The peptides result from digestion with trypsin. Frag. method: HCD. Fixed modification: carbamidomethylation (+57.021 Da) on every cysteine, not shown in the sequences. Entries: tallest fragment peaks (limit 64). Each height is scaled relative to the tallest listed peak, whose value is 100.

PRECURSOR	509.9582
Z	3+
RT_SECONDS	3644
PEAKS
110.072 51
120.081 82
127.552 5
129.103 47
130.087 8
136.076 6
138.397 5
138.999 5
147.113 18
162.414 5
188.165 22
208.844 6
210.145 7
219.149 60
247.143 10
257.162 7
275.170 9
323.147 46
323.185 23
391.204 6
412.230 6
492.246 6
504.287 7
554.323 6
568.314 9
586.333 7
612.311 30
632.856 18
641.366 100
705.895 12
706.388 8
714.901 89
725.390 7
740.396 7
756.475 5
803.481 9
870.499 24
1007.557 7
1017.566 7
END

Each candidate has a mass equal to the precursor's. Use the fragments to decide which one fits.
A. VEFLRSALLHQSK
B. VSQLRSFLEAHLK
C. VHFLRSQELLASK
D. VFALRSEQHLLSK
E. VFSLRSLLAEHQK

VFSLRSLLAEHQK, listed as E.

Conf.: very high, 99%
What each peak is:
110.072,imm. H
120.081,imm. F
129.103,y1-H2O
130.087,y1-NH3
147.113,y1
219.149,a2
247.143,b2
257.162,y2-H2O
275.170,y2
412.230,y3
504.287,prec-NH3 3+
586.333,b5-NH3
612.311,y5
632.856,y11-NH3 2+
641.366,y11 2+
705.895,y12-H2O 2+
706.388,y12-NH3 2+
714.901,y12 2+
725.390,y6
803.481,b7